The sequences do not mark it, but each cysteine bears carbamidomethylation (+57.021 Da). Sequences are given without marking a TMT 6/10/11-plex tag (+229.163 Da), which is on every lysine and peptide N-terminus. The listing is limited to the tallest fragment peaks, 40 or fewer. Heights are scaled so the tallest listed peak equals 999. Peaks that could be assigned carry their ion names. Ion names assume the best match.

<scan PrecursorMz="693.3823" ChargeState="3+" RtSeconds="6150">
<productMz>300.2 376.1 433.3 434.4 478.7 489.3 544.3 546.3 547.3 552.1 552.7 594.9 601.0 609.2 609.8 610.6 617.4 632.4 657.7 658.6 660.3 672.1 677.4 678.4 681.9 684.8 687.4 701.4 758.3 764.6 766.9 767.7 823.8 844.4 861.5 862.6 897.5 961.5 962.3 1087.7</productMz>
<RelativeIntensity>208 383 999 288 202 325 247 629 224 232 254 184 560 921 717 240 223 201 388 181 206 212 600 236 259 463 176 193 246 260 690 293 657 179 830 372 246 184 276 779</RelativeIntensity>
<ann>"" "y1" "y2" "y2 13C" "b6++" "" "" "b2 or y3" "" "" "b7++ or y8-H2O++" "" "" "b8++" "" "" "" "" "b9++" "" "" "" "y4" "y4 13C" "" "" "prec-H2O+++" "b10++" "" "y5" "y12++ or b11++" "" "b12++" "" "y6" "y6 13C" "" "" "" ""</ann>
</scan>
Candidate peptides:
- RCPEALFNPSMIGK (prob. 0.99)
Modifications: only the fixed ones
Monoisotopic mass: 2077.1218 Da
Mass error: +1.6 ppm
Backbone bonds with an ion: 6 of 13
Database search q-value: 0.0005
From protein: Actin 2 (PAPYR_5869, A0ABQ8UGT6)
Protein positions: 343-356
Taxon: Paratrimastix pyriformis
Cleavage: one end was not made by the enzyme
Stretches of unproven order: R1-L6, F7-N8, M11-I12

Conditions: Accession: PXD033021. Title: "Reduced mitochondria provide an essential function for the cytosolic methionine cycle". The material is from Paratrimastix pyriformis. Sample conditions: material: cells; tmt channels: differential centrifugation subcellular fractions (LOPIT). Digestion protease: trypsin. Instrument: Orbitrap Fusion (fragmentation by CID). MS2 resolution: low (0.5 m/z tolerance).